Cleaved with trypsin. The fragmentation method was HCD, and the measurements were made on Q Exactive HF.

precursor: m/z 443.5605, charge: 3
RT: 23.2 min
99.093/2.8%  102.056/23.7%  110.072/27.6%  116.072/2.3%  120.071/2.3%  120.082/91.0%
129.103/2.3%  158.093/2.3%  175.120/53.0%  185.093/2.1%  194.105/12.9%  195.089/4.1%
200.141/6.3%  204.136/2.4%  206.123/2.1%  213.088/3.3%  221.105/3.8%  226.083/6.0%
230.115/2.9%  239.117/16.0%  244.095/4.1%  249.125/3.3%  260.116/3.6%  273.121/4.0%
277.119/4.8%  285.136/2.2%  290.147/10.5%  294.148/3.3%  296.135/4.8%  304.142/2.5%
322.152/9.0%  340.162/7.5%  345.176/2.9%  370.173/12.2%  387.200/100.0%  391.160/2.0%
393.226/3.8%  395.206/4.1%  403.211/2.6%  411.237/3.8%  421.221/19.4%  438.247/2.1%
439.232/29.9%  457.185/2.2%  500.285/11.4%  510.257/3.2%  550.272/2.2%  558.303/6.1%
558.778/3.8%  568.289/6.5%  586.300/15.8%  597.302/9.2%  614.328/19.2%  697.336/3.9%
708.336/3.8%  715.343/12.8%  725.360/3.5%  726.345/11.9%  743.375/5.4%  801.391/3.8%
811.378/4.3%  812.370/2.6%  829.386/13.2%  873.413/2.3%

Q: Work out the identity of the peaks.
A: 175.120: y1+ +R | 290.147: y2+ +D | 387.200: y3+ +P | 194.105: y3++ | 500.285: y4+ +L | 614.328: y5+ +N | 743.375: y6+ +E | 239.117: b2+ +HT | 340.162: b3+ +T | 439.232: b4+ +V | 586.300: b5+ +F | 715.343: b6+ +E | 829.386: b7+ +N | 158.093: y1-NH3+ | 273.121: y2-NH3+ | 370.173: y3-NH3+ | 597.302: y5-NH3+ | 725.360: y6-H2O+ | 726.345: y6-NH3+ | 873.413: y7-NH3+ | 221.105: b2-H2O+ | 322.152: b3-H2O+ | 421.221: b4-H2O+ | 568.289: b5-H2O+ | 697.336: b6-H2O+ | 811.378: b7-H2O+ | 812.370: b7-NH3+ | 411.237: a4+ | 558.303: a5+ | 801.391: a7+ | 185.093: PD-CO internal | 213.088: PD internal | 226.083: EN-H2O internal | 244.095: EN internal | 249.125: FE-CO internal | 277.119: FE internal | 391.160: FEN internal | 102.056: imm(E) | 110.072: imm(H) | 120.082: imm(F)

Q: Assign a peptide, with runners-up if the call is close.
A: HTTVFENLPDR
Confidence in the match: secure, 99%

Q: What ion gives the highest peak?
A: Assignment for m/z 387.200: y3+, i.e. the last 3 residues (PDR), charge 1+.

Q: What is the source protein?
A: Transferrin (TF, F6PKE1), residues 182 to 192.